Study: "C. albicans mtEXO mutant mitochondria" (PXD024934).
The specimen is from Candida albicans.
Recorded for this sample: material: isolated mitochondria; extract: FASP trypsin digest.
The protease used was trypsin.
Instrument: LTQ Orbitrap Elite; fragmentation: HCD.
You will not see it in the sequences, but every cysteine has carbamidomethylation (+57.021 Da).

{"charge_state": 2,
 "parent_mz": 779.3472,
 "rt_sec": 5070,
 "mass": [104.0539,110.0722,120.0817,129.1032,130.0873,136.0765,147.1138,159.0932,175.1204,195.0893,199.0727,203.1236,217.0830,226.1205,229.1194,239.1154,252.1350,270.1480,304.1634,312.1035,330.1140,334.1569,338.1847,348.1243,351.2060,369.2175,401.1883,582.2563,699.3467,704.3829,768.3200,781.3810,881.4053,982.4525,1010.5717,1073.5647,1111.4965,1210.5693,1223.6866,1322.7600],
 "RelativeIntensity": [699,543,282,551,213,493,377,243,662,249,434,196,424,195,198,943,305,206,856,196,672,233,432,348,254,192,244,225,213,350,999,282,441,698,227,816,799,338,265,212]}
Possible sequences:
  ESMVETLGEYDER: very strong
Mods: none
Elemental formula: C64H100N16O27S
Mass error: +8.6 ppm
Intensity explained: 50%
Bond coverage: 9 of 12
Protein: Ribosome-releasing factor 2, mitochondrial (MEF2, Q5AAV3)
Observed mass: 1556.680 Da
Ions assigned:
- y6, 768.32
- y2, 304.16
- y9, 1111.50
- Imm-M, 104.05
- y8, 982.45
- b3-18, 330.11
- y1, 175.12
- Imm-Y, 136.08
- y7, 881.41
- b2-18, 199.07
- b2, 217.08
- b3, 348.12
- y10, 1210.57
- y4, 582.26
- int(VE), 229.12